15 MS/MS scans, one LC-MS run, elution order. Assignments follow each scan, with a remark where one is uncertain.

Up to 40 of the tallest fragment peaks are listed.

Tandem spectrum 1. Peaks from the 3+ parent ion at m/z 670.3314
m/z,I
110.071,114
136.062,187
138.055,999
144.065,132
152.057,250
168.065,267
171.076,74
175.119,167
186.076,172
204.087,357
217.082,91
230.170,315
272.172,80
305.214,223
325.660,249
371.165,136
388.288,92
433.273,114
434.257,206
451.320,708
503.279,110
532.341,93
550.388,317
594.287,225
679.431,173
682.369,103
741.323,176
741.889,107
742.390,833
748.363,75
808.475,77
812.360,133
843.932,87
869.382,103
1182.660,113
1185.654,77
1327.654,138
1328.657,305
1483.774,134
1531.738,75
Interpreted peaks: 451.32 (y1+), 550.39 (y2+), 679.43 (y3+), 808.48 (y4+), 434.26 (b1+), 594.29 (b2+), 741.32 (b3+), 812.36 (b4+), 869.38 (b5+), 748.36 (b4-CH4SO+), 305.21 (cleaved tag)
Candidate: [TMTpro]-EC[Carbamidomethyl]M[Oxidation]AGTSGSEEVK[TMTpro]
Estimated confidence: 99%

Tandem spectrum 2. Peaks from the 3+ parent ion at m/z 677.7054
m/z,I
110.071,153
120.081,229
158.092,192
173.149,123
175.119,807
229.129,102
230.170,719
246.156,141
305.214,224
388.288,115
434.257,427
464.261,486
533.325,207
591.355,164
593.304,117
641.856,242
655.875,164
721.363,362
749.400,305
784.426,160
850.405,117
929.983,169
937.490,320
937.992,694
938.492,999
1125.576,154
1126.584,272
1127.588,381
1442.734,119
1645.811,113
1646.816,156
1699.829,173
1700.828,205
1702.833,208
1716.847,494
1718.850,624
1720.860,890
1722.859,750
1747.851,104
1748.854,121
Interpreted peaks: 175.12 (y1+), 246.16 (y2+), 464.26 (y4+), 593.30 (y5+), 721.36 (y6+), 850.41 (y7+), 641.86 (y8++), 434.26 (b1+), 533.33 (b2+), 749.40 (b4+), 591.36 (b5++), 655.88 (b6++), 784.43 (b8++), 158.09 (y1-NH3+), 229.13 (y2-NH3+), 120.08 (immonium F), 305.21 (cleaved tag)
Candidate: [TMTpro]-EVTDK[TMTpro]EQEFAAR
Estimated confidence: 99%

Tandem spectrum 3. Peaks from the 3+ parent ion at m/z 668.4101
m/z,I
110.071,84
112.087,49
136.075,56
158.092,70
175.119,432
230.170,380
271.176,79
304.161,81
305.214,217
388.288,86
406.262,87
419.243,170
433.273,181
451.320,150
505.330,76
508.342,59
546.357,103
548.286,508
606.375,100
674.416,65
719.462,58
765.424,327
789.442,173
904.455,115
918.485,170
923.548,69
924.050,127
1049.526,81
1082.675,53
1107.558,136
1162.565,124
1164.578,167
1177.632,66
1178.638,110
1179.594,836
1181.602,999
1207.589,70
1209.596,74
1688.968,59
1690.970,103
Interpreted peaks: 451.32 (y1+), 508.34 (y2+), 765.42 (y4+), 406.26 (b1+), 505.33 (b2+), 606.38 (b3+), 719.46 (b4+), 305.21 (cleaved tag)
Candidate: [TMTpro]-TVTISK[TMTpro]PC[Carbamidomethyl]GK[TMTpro]
Estimated confidence: 90%
Probable second peptide in the scan: [TMTpro]-QLQDEMLR (2+), giving 175.12 (y1+), 419.24 (y3+), 546.36 (b2+), 548.29 (y4+), 674.42 (b3+), 789.44 (b4+), 904.46 (y7+), 918.49 (b5+), 1049.53 (b6+)

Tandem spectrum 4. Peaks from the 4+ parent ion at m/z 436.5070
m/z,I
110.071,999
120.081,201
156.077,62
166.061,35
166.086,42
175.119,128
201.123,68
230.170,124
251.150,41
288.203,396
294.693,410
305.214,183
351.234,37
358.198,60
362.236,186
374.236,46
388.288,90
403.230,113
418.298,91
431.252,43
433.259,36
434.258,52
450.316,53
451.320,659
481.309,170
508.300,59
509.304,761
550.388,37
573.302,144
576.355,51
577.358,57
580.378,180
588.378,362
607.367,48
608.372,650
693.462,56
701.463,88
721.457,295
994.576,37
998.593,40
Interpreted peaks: 451.32 (y1+), 550.39 (y2+), 418.30 (b1+), 358.20 (b3++), 110.07 (immonium H), 305.21 (cleaved tag)
Candidate: [TMTpro]-LHC[Carbamidomethyl]IMPHVK[TMTpro]
Estimated confidence: 60%

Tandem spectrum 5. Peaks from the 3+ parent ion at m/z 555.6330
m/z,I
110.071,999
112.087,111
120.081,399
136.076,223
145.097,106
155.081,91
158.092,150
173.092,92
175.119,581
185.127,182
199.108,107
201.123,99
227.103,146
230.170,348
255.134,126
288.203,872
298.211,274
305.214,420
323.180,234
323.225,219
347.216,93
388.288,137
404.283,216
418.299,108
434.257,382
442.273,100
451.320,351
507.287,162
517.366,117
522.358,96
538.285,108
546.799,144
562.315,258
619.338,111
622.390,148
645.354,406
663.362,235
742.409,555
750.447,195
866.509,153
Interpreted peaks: 175.12 (y1+), 288.20 (y2+), 645.35 (y5+), 323.18 (y5++), 742.41 (y6+), 434.26 (b1+), 562.32 (b2+), 663.36 (b3+), 158.09 (y1-NH3+), 112.09 (immonium R-NH3), 305.21 (cleaved tag)
Candidate: [TMTpro]-EQTM[Oxidation]LPELDLR
Estimated confidence: 99%

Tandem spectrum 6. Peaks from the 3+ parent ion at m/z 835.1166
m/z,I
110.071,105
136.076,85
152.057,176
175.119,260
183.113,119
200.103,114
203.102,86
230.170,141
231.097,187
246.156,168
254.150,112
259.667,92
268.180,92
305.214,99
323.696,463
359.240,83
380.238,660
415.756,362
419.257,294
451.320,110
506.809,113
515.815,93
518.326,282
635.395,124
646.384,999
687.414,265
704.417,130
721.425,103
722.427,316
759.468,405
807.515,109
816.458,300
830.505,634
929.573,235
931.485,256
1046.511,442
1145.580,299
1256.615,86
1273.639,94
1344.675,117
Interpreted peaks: 175.12 (y1+), 246.16 (y2+), 359.24 (y3+), 687.41 (y7+), 816.46 (y8+), 931.49 (y9+), 1046.51 (y10+), 1145.58 (y11+), 1273.64 (y12+), 1344.68 (y13+), 419.26 (b1+), 518.33 (b2+), 646.38 (b3+), 759.47 (b4+), 830.51 (b5+), 929.57 (b6+), 1256.62 (y12-NH3+), 200.10 (internal-AQ), 203.10 (internal-TE-CO), 231.10 (internal-TE), 305.21 (cleaved tag)
Candidate: [TMTpro]-NVQLAVTEAQVDDEGGTLIAR
Estimated confidence: 99%

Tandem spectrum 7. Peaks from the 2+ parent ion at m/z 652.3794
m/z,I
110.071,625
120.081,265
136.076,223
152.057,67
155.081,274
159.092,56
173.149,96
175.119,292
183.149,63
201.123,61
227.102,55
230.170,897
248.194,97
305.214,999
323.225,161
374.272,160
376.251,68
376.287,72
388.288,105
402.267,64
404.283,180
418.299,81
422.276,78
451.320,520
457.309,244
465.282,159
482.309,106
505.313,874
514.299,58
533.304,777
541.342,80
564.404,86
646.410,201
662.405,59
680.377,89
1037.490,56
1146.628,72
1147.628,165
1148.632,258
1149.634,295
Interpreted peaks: 175.12 (y1+), 482.31 (y4+), 404.28 (b1+), 465.28 (y4-NH3+), 376.29 (a1+), 159.09 (immonium W), 305.21 (cleaved tag)
Candidate: [TMTpro]-VMWTPPLR
Estimated confidence: 90%

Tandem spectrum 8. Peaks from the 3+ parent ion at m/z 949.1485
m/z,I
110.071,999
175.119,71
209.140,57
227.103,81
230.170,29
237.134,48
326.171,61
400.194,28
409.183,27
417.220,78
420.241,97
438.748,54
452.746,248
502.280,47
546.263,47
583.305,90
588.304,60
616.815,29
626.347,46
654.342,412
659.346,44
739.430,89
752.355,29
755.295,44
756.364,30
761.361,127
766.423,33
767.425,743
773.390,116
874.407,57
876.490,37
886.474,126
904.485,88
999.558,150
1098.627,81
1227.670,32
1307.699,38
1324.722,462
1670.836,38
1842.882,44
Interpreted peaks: 175.12 (y1+), 417.22 (y3+), 546.26 (y4+), 659.35 (y5+), 773.39 (y6+), 886.47 (y7+), 999.56 (y8+), 1098.63 (y9+), 1227.67 (y10+), 1324.72 (y11+), 1670.84 (y15+), 1842.88 (y17+), 420.24 (b1+), 583.31 (b2+), 654.34 (b3+), 767.43 (b4+), 904.49 (b5+), 452.75 (b5++), 502.28 (b6++), 588.30 (b8++), 616.82 (b9++), 761.36 (b12++), 874.41 (b14++), 400.19 (y3-NH3+), 756.36 (y6-NH3+), 1307.70 (y11-NH3+), 752.36 (b12-H2O++), 626.35 (a3+), 739.43 (a4+), 876.49 (a5+), 209.14 (internal-HV-CO), 227.10 (internal-PE), 237.13 (internal-HV), 326.17 (internal-PEV), 409.18 (internal-HVGD), 110.07 (immonium H)
Candidate: [TMTpro]-DYALHVGDGSSDPEVLLNIENQR
Estimated confidence: 99%

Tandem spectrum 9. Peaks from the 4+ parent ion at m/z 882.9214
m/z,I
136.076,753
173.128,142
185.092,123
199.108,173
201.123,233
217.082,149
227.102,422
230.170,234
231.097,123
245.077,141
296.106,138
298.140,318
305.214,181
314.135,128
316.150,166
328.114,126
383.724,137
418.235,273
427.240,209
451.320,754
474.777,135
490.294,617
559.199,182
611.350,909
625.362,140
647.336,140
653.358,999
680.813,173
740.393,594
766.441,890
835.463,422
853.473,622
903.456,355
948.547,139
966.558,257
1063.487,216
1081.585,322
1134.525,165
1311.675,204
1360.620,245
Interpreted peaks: 451.32 (y1+), 611.35 (y2+), 740.39 (y3+), 903.46 (y4+), 1063.49 (y5+), 1134.53 (y6+), 1360.62 (y8+), 680.81 (y8++), 490.29 (b2+), 653.36 (b3+), 766.44 (b4+), 853.47 (b5+), 966.56 (b6+), 1081.59 (b7+), 1311.68 (b9+), 835.46 (b5-H2O+), 948.55 (b6-H2O+), 625.36 (a3+), 173.13 (internal-LS-CO), 185.09 (internal-SP), 199.11 (internal-PE-CO), 201.12 (internal-LS), 217.08 (internal-DT), 227.10 (internal-PE), 231.10 (internal-TE), 245.08 (internal-DE), 298.14 (internal-PEA), 314.14 (internal-SPE), 316.15 (internal-SLD), 136.08 (immonium Y), 305.21 (cleaved tag)
Candidate: [TMTpro]-GQYLSLDTEVDEENALSPEAC[Carbamidomethyl]YEC[Carbamidomethyl]K[TMTpro]
Estimated confidence: 99%

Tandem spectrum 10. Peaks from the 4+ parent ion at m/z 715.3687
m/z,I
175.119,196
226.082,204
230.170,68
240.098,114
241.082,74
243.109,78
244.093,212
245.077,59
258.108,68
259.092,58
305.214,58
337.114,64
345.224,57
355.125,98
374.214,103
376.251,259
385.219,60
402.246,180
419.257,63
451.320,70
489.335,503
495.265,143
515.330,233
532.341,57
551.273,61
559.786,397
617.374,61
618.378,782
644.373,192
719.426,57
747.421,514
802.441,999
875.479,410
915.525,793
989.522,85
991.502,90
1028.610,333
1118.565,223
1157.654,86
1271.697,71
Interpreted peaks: 175.12 (y1+), 419.26 (b1+), 532.34 (b2+), 991.50 (b6+), 305.21 (cleaved tag)
Candidate: [TMTpro]-NLSNEEMIQAADELEEMK[TMTpro]R
Estimated confidence: 60%
Probable second peptide in the scan: [TMTpro]-ALEEQNELLSAELGGLR (3+), giving 345.22 (y3+), 402.25 (y4+), 489.34 (b2+), 515.33 (y5+), 618.38 (b3+), 644.37 (y6+), 747.42 (b4+), 802.44 (y8+), 875.48 (b5+), 915.53 (y9+), 989.52 (b6+), 1028.61 (y10+), 1118.57 (b7+), 1157.65 (y11+), 1271.70 (y12+)

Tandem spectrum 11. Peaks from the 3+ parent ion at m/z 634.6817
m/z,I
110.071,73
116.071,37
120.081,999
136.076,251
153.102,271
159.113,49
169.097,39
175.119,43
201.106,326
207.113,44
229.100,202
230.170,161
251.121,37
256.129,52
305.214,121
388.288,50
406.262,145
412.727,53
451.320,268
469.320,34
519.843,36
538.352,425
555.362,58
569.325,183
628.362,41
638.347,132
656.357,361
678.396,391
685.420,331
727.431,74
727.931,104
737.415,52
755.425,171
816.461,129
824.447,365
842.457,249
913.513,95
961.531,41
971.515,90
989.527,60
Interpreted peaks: 451.32 (y1+), 538.35 (y2+), 685.42 (y3+), 816.46 (y4+), 913.51 (y5+), 406.26 (b1+), 569.33 (b2+), 656.36 (b3+), 755.43 (b4+), 842.46 (b5+), 989.53 (b6+), 638.35 (b3-H2O+), 737.42 (b4-H2O+), 824.45 (b5-H2O+), 971.52 (b6-H2O+), 628.36 (a3+), 727.43 (a4+), 961.53 (a6+), 201.11 (internal-PM-CO), 229.10 (internal-PM), 120.08 (immonium F), 136.08 (immonium Y), 305.21 (cleaved tag)
Candidate: [TMTpro]-TYSVSFPMFSK[TMTpro]
Estimated confidence: 99%

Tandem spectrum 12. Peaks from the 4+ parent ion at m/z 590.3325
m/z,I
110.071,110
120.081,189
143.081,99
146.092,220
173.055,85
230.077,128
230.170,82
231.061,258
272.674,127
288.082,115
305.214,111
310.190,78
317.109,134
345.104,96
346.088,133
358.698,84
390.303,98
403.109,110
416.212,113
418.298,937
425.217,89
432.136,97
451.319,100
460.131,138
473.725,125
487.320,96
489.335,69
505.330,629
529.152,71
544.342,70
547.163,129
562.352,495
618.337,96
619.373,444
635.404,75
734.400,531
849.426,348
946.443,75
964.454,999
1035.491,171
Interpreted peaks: 451.32 (y1+), 635.40 (y3+), 618.34 (b8++), 120.08 (immonium F), 305.21 (cleaved tag)
Candidate: [TMTpro]-SESNRFPLPFPFPSK[TMTpro]
Estimated confidence: 60%

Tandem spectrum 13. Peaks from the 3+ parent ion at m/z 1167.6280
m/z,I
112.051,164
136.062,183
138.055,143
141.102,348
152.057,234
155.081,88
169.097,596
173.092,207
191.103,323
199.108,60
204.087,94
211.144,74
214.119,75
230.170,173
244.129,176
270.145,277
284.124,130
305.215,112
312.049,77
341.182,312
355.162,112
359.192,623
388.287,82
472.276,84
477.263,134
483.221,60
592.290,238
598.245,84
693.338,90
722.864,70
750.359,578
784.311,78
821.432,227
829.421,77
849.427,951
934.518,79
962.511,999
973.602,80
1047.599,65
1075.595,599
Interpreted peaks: 191.10 (y2+), 359.19 (y4+), 472.28 (y5+), 477.26 (b2+), 592.29 (b3+), 693.34 (b4+), 750.36 (b5+), 849.43 (b6+), 962.51 (b7+), 1075.60 (b8+), 173.09 (y2-H2O+), 244.13 (y3-H2O+), 341.18 (y4-H2O+), 821.43 (a6+), 934.52 (a7+), 1047.60 (a8+), 141.10 (internal-PA-CO), 155.08 (internal-PG), 169.10 (internal-PA), 199.11 (internal-PT), 211.14 (internal-LP), 214.12 (internal-VN), 270.15 (internal-PAT), 284.12 (internal-PGE), 355.16 (internal-PGEA), 483.22 (internal-PGEAQ), 598.25 (internal-PGEAQD), 305.22 (cleaved tag)
Candidate: [TMTpro]-GDDTGVLLPTPGEAQDADLK[TMTpro]DVNVIPATA
Estimated confidence: 90%

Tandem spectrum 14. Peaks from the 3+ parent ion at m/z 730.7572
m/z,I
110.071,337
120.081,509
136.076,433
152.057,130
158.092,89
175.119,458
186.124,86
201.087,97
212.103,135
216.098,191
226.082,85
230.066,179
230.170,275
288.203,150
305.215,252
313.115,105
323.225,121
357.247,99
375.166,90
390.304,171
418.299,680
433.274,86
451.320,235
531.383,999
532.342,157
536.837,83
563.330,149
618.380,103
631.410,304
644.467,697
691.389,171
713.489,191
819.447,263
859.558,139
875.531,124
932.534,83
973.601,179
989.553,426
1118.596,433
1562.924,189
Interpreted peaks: 175.12 (y1+), 288.20 (y2+), 563.33 (y4+), 691.39 (y5+), 819.45 (y6+), 932.53 (y7+), 989.55 (y8+), 1118.60 (y9+), 418.30 (b1+), 531.38 (b2+), 644.47 (b3+), 859.56 (b5+), 973.60 (b6+), 158.09 (y1-NH3+), 713.49 (b4-H2O+), 390.30 (a1+), 216.10 (internal-SQ), 120.08 (immonium F), 305.22 (cleaved tag)
Candidate: [TMTpro]-LLLSQNVEGIQQFQLR
Estimated confidence: 99%

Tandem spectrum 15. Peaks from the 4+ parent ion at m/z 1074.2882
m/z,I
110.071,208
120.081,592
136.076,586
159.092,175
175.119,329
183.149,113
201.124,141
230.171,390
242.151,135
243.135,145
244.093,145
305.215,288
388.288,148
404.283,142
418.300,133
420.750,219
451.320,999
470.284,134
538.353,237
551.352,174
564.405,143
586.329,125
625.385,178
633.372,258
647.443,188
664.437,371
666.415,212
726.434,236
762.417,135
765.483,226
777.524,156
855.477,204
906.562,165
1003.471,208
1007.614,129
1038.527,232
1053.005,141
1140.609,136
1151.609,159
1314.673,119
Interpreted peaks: 175.12 (y1+), 633.37 (y5+), 762.42 (y6+), 1038.53 (y8+), 1151.61 (y9+), 1314.67 (y10+), 404.28 (b1+), 551.35 (b2+), 664.44 (b3+), 777.52 (b4+), 906.56 (b5+), 1007.61 (b6+), 242.15 (internal-AGL), 244.09 (internal-GAD), 120.08 (immonium F), 136.08 (immonium Y), 305.22 (cleaved tag)
Candidate: [TMTpro]-VFIIETMGGYC[Carbamidomethyl]GYLATMAGLAAGADAAYIFEEPFTIR
Estimated confidence: 90%

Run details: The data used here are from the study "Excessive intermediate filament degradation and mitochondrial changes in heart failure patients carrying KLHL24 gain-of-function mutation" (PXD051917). Species sampled: Homo sapiens. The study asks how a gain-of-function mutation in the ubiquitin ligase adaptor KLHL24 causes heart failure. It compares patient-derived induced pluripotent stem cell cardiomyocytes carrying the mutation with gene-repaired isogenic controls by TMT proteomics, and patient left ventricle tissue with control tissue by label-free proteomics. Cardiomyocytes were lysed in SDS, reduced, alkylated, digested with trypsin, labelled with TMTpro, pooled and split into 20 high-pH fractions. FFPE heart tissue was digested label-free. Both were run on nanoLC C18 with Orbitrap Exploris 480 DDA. The sample was digested using trypsin. Acquisition details: instrument Orbitrap Exploris 480, fragmentation HCD.